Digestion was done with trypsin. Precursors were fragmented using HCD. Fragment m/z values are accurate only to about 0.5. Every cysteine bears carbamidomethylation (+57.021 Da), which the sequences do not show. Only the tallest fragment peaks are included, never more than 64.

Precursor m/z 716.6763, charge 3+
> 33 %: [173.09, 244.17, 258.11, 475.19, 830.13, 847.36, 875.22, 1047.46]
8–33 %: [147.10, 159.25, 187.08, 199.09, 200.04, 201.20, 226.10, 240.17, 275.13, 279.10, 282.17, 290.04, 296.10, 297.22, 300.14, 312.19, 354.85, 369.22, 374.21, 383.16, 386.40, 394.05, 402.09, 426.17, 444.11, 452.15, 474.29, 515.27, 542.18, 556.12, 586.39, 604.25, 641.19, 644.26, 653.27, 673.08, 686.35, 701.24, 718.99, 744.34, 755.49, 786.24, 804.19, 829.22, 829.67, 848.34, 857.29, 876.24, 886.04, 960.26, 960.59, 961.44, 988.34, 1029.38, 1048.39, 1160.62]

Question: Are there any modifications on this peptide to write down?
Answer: None to report.

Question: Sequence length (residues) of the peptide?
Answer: It has 20 residues.

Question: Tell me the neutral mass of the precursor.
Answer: 2147.007 Da, i.e. (m/z − 1.00728) × 3.

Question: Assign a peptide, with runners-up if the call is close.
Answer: LACESEGGALLSLENEAEQK (confidence 0.99)

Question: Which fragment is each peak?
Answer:
147.10 y1
173.09 b3²⁺
258.11 y2-NH3
275.13 y2
474.29 b4
475.19 y4
604.25 y5
673.08 y12²⁺
701.24 y13²⁺ or y6-NH3
786.24 b8-H2O
804.19 b8
847.36 y7
848.34 y7+i
857.29 b9-H2O
875.22 b9
876.24 b9+i
960.26 y8
988.34 b10
1029.38 y9-H2O
1047.46 y9
1048.39 y9+i
1160.62 y10

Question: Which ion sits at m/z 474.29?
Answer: The m/z 474.29 peak is b4, meaning the first 4 residues (LACE), charge 1+.